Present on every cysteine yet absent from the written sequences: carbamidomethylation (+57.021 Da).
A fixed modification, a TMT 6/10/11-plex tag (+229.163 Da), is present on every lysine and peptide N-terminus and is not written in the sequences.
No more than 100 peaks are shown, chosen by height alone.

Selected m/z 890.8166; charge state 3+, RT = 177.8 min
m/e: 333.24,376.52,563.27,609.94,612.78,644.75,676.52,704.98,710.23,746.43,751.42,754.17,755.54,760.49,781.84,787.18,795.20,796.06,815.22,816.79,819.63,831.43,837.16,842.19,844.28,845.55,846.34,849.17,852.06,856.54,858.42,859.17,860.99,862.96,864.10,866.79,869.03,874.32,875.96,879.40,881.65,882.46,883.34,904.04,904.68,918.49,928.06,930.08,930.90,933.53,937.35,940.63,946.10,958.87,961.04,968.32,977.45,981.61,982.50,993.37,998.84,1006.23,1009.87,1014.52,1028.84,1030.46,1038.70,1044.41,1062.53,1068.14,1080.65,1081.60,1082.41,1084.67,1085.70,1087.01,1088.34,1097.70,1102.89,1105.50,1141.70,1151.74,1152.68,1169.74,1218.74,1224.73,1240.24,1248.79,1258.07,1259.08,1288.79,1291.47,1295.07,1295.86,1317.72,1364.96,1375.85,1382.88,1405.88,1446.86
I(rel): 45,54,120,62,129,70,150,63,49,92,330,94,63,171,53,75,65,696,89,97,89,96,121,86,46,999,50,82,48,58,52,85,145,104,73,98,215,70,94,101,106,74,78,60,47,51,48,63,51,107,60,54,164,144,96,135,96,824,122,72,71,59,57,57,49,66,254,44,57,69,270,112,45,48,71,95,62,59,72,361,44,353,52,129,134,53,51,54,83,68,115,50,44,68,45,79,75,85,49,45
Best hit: PSQVLQGVWASHAVPSGFGFTLR [very strong]
PTMs: only the fixed ones
Formula: C121[13C]4H189N32[15N]O32
Error: -0.0 ppm
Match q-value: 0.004
Neutral mass: 2669.428 Da
Annotated peaks: y9 at 981.61, y10 at 1080.65, y11 at 1151.74, y12 at 1288.79, y13 at 1375.85, y14 at 1446.86, y16++ at 866.79, b8 at 1038.70, b9 at 1224.73, b10 at 1295.86, b11 at 1382.88, b12++ at 760.49, b13++ at 796.06, b14++ at 845.55, b19++ at 1068.14, b20++ at 1141.70, b22++ at 1248.79, b12-H2O++ at 751.42, y9 13C at 982.50, y10 13C at 1081.60, y11 13C at 1152.68

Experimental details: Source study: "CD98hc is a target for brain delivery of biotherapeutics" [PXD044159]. Organism of origin: Homo sapiens. Enzyme used for proteolysis: trypsin. Tandem mass spectra were obtained on Orbitrap Fusion by means of CID fragmentation. Expect fragment mass errors of up to 0.5 m/z.